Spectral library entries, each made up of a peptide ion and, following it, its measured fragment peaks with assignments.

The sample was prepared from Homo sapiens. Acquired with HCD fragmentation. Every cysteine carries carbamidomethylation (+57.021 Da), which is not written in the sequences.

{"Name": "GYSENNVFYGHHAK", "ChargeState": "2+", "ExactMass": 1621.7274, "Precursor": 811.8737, "mz": [110.0720, 120.0816, 129.1030, 136.0762, 147.1132, 157.0977, 185.0925, 193.0979, 199.0718, 204.1354, 207.1134, 209.1042, 217.0823, 218.1511, 221.0928, 229.0937, 235.1083, 242.1142, 275.1258, 290.1133, 291.1671, 308.1251, 314.1383, 328.1601, 331.1253, 332.1469, 355.2095, 358.1467, 361.1879, 389.1820, 403.1839, 419.1577, 445.1684, 445.2543, 492.2683, 505.2194, 514.2535, 525.2560, 527.2173, 534.1818, 544.2383, 549.2127, 549.2916, 552.2496, 553.2526, 560.2778, 562.2872, 566.2487, 585.2820, 593.7934, 603.2091, 630.2147, 631.2073, 642.2807, 648.2241, 649.3163, 650.3185, 665.2480, 685.3275, 692.8201, 693.3347, 693.8457, 701.8337, 702.3250, 712.3546, 713.3489, 720.3580, 721.3503, 722.3537, 730.2836, 747.2971, 773.4005, 774.3892, 794.3599, 794.8652, 795.3514, 802.8690, 803.3617, 833.4419, 834.4346, 841.4111, 859.4234, 861.4398, 869.4045, 958.4921, 996.4991, 997.4965, 998.5013, 1055.5107, 1072.5360, 1169.5381, 1186.5742, 1202.5967, 1289.6302, 1315.6282, 1385.6370, 1386.6836, 1387.7113, 1402.6675, 1405.5957], "intensity": [131, 94, 99, 354, 111, 30, 82, 479, 45, 30, 107, 139, 125, 161, 242, 67, 38, 37, 37, 160, 81, 157, 43, 91, 90, 44, 464, 30, 93, 38, 72, 81, 98, 36, 135, 32, 83, 69, 44, 32, 109, 29, 438, 40, 77, 71, 36, 39, 99, 93, 66, 35, 37, 110, 123, 78, 111, 36, 39, 31, 156, 309, 132, 89, 431, 205, 125, 140, 156, 95, 120, 148, 84, 34, 78, 30, 105, 187, 30, 143, 107, 1000, 31, 40, 306, 33, 128, 137, 31, 184, 92, 260, 43, 90, 41, 34, 94, 34, 126, 35], "ann": ["Imm-H", "Imm-F", "y(1)-H2O", "Imm-Y", "y(1)", "", "", "a(2)", "int. SE-H2O", "", "", "int. HA", "int. SE", "y(2)", "b(2)", "int. NN", "", "", "int. HH", "b(3)-H2O", "", "b(3)", "", "int. NNV", "int. SEN", "int. GHH", "y(3)", "", "int. NVF", "", "int. GHHA", "b(4)-H2O", "int. SENN", "", "y(4)", "int. FYGH", "", "", "", "b(5)-NH3", "", "", "y(5)", "", "", "", "", "", "y(10)-NH3^2", "y(10)^2", "", "", "", "", "b(6)-NH3", "", "", "b(6)", "", "y(12)-H2O^2", "", "", "y(12)^2", "", "y(6)", "", "", "", "", "", "b(7)-NH3", "", "", "", "", "", "precursor-H2O^2", "precursor-NH3^2", "", "", "", "y(7)", "", "", "y(8)", "", "", "", "y(9)-NH3", "y(9)", "", "y(10)", "", "", "y(11)", "y(12)-NH3", "", "", "", "b(12)"]}
Chance of being right: 0.99

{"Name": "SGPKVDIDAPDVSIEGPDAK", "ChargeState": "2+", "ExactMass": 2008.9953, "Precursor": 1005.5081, "mz": [105.7234, 109.3738, 115.0871, 125.3299, 129.1026, 130.0863, 131.9097, 136.0769, 140.7487, 147.1133, 166.8224, 173.8170, 175.1194, 180.5345, 183.0765, 193.2823, 201.1248, 202.5172, 212.2162, 213.0872, 216.7234, 218.1508, 220.2196, 224.1038, 226.1556, 242.1143, 242.4491, 266.1837, 283.1764, 294.0560, 312.1563, 330.5877, 343.2982, 370.2090, 375.3920, 402.4076, 408.5828, 412.2156, 430.2305, 440.2529, 441.2832, 442.1836, 442.9868, 451.2672, 469.2393, 469.2780, 472.2563, 487.2522, 584.3068, 584.9431, 598.2878, 616.2958, 618.4725, 692.7324, 697.3948, 730.6569, 739.4063, 812.4151, 813.6841, 816.4102, 829.8392, 883.4548, 970.3160, 1040.4818, 1054.6718, 1054.7738, 1115.9772, 1117.8350, 1120.9208, 1127.5618, 1198.5913, 1223.2004, 1281.1519, 1439.5453, 1541.7682, 1546.8558, 1884.6860, 1900.5829], "intensity": [46, 40, 60, 43, 473, 68, 42, 76, 48, 72, 72, 42, 80, 42, 66, 39, 61, 44, 44, 128, 41, 193, 41, 57, 1000, 82, 46, 47, 129, 50, 131, 44, 48, 223, 48, 46, 49, 55, 182, 86, 94, 44, 37, 124, 59, 247, 57, 518, 216, 63, 58, 222, 57, 49, 61, 62, 67, 75, 47, 170, 46, 105, 43, 46, 50, 43, 57, 53, 50, 181, 79, 48, 57, 55, 53, 45, 49, 49], "ann": ["", "", "", "", "y(1)-H2O", "y(1)-NH3", "", "", "", "y(1)", "", "", "", "", "", "", "y(2)-NH3", "", "", "int. PD", "", "y(2)", "", "b(3)-H2O", "int. PK", "b(3)", "", "", "int. GPK", "", "int. PDV", "", "", "b(4)", "", "", "", "y(4)-H2O", "y(4)", "int. PKVD", "a(5)", "", "", "b(5)-H2O", "y(5)-H2O", "b(5)", "", "y(5)", "b(6)", "", "y(6)-H2O", "y(6)", "", "", "b(7)", "", "", "b(8)", "", "y(8)", "", "b(9)", "", "", "", "", "", "", "", "y(11)", "y(12)", "", "", "", "", "", "", ""]}
Chance of being right: 0.99

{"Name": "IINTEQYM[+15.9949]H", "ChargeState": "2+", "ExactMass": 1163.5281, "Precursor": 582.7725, "mz": [110.0720, 156.0772, 188.1032, 198.0874, 199.1809, 216.0985, 221.1045, 227.1757, 228.1349, 239.1147, 255.0205, 256.0042, 258.1084, 273.0297, 274.0140, 284.0106, 285.1019, 297.0295, 303.1131, 311.1064, 315.0405, 327.1308, 341.2200, 345.1392, 359.1581, 402.1785, 403.6594, 428.6870, 429.1743, 455.9695, 460.6836, 461.1766, 466.1767, 471.9885, 473.2014, 479.9706, 496.9897, 512.2300, 513.2089, 517.7241, 530.2359, 534.2777, 576.2270, 577.2108, 594.2365, 608.2672, 619.2389, 624.3295, 636.2657, 641.2678, 659.2749, 705.2668, 719.2993, 723.2776, 742.3189, 760.3278, 765.2894, 766.2791, 783.2922, 806.3146, 824.3249, 834.3088, 856.3577, 857.3464, 874.3712, 892.3640, 903.3282, 920.3584, 921.3417, 938.3693, 987.4568, 1034.4208, 1051.4580], "intensity": [54, 173, 33, 15, 1000, 68, 11, 256, 45, 56, 16, 15, 11, 12, 13, 68, 45, 16, 147, 32, 111, 14, 61, 13, 12, 40, 10, 33, 11, 15, 64, 70, 173, 41, 42, 12, 47, 12, 38, 29, 30, 41, 55, 85, 78, 12, 36, 11, 52, 39, 31, 49, 30, 116, 10, 90, 33, 16, 29, 12, 169, 10, 76, 84, 338, 10, 12, 73, 134, 489, 44, 14, 70], "ann": ["Imm-H", "y(1)", "int. NT-CO", "int. NT-H2O", "a(2)", "int. NT", "", "b(2)", "int. IN", "y(2)-CH4SO", "", "", "int. EQ", "", "", "", "y(2)-H2O", "", "y(2)", "int. YM[+15.9949]", "", "int. NTE-H2O", "b(3)", "int. NTE", "int. TEQ", "y(3)-CH4SO", "y(6)-H2O^2", "", "", "", "y(7)-H2O^2", "y(7)-NH3^2", "y(3)", "", "int. NTEQ", "", "", "", "", "", "y(4)-CH4SO", "", "y(4)-H2O", "y(4)-NH3", "y(4)", "", "", "", "", "", "", "y(5)-H2O", "", "y(5)", "", "y(6)-CH4SO", "", "", "", "y(6)-H2O", "y(6)", "", "", "", "y(7)-CH4SO", "", "", "y(7)-H2O", "y(7)-NH3", "y(7)", "y(8)-CH4SO", "y(8)-NH3", "y(8)"]}
Chance of being right: 0.99

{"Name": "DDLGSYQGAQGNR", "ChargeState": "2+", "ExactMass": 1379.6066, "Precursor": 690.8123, "mz": [129.1027, 136.0762, 158.0929, 167.0456, 171.1139, 175.1196, 183.1137, 185.0563, 187.0712, 201.1241, 203.0669, 205.0995, 211.1092, 212.1024, 223.1086, 229.1193, 231.0620, 238.0817, 240.1362, 251.1041, 255.1095, 257.1256, 258.1454, 262.1205, 268.1299, 272.1352, 273.0729, 280.1288, 288.0838, 289.1623, 290.1145, 292.1295, 298.1413, 310.1392, 314.1357, 316.1531, 326.1356, 329.1552, 344.1474, 346.1847, 349.1048, 355.1638, 356.6792, 357.1055, 361.1519, 375.1162, 375.2038, 379.1654, 383.1596, 394.1256, 401.1681, 418.1738, 424.1834, 425.1725, 429.7018, 442.1964, 443.1825, 452.1790, 456.2352, 457.2176, 460.2050, 462.1865, 463.1469, 470.1899, 473.2079, 474.2440, 488.2022, 501.2106, 502.2242, 510.2389, 519.2147, 520.1634, 528.2767, 545.2805, 567.2634, 585.2778, 587.2491, 588.2363, 602.3025, 624.3236, 633.2532, 652.8425, 695.3226, 696.3119, 712.3499, 713.3351, 730.2343, 730.3619, 774.3846, 858.3925, 893.4258, 962.4474, 963.4391, 978.5101, 980.4578, 1019.4677, 1020.4559, 1037.4795, 1150.5730, 1225.0729], "intensity": [21, 128, 17, 13, 65, 119, 21, 104, 13, 79, 68, 12, 49, 14, 63, 16, 168, 15, 17, 15, 13, 14, 22, 14, 17, 14, 12, 19, 15, 46, 56, 59, 21, 21, 69, 19, 36, 12, 64, 233, 49, 39, 23, 16, 19, 22, 14, 14, 42, 20, 64, 23, 16, 17, 17, 21, 16, 18, 17, 82, 14, 16, 20, 59, 15, 211, 45, 15, 13, 14, 22, 13, 39, 151, 17, 82, 37, 18, 1000, 35, 41, 35, 17, 15, 84, 277, 22, 493, 46, 59, 451, 31, 43, 19, 305, 75, 117, 506, 22, 14], "ann": ["", "Imm-Y", "y(1)-NH3", "", "int. LG", "y(1)", "", "", "", "int. DL-CO", "a(2)", "", "", "", "int. SY-CO", "int. DL", "b(2)", "", "int. LGS-H2O", "int. SY", "", "int. QGA", "int. LGS", "", "", "y(2)-NH3", "", "", "", "y(2)", "", "int. YQ", "", "", "", "a(3)", "b(3)-H2O", "y(3)-NH3", "b(3)", "y(3)", "", "", "", "", "int. SYQ-H2O", "", "", "int. SYQ", "b(4)-H2O", "", "b(4)", "", "", "", "", "", "", "", "y(4)-H2O", "y(4)-NH3", "a(5)", "", "", "b(5)-H2O", "", "y(4)", "b(5)", "", "", "y(10)-H2O^2", "", "", "", "y(5)", "", "y(6)-NH3", "", "", "y(6)", "", "b(6)-H2O", "", "", "", "", "y(7)-NH3", "", "y(7)", "", "", "y(8)", "y(9)-H2O", "y(9)-NH3", "", "y(9)", "y(10)-H2O", "y(10)-NH3", "y(10)", "y(11)", ""]}
Chance of being right: 0.99